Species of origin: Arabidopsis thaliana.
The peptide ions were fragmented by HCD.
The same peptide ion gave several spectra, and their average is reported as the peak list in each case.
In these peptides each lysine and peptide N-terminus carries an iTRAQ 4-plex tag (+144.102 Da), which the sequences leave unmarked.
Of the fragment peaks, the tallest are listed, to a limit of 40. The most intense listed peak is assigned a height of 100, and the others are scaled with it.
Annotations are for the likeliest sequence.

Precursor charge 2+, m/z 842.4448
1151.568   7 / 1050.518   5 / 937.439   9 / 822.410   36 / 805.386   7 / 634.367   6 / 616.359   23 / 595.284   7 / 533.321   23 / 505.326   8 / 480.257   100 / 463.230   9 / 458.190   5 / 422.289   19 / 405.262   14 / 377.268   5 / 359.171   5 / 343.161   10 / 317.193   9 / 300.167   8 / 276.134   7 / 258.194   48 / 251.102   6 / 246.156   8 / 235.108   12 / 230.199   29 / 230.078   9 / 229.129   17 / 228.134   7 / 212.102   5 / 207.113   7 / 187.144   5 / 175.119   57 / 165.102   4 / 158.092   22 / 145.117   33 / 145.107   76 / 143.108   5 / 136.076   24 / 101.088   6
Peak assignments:
480.257 → y4
145.107 → tag ion
175.119 → y1
258.194 → b1
822.410 → y7
230.199 → a1
136.076 → Imm-Y
616.359 → b4-H2O
533.321 → b3
158.092 → y1-NH3
229.129 → y2-NH3
405.262 → b2
235.108 → internal YA
343.161 → internal IDN
937.439 → y8
317.193 → y3
230.078 → internal DN
463.230 → y4-NH3
246.156 → y2
505.326 → a3
300.167 → y3-NH3
805.386 → y7-NH3
1151.568 → y10
207.113 → internal YA-CO
228.134 → internal NL
276.134 → internal FQ
595.284 → y5
634.367 → b4
1050.518 → y9
458.190 → internal DNLD
377.268 → a2
Candidate: LFQTIDNLDYAAR
Assignment confidence: confident, 99%
Molecular formula: C73[13C]3H118N19[15N]O23 | Share of listed intensity explained: 87% | Order taken from the database: N7-L8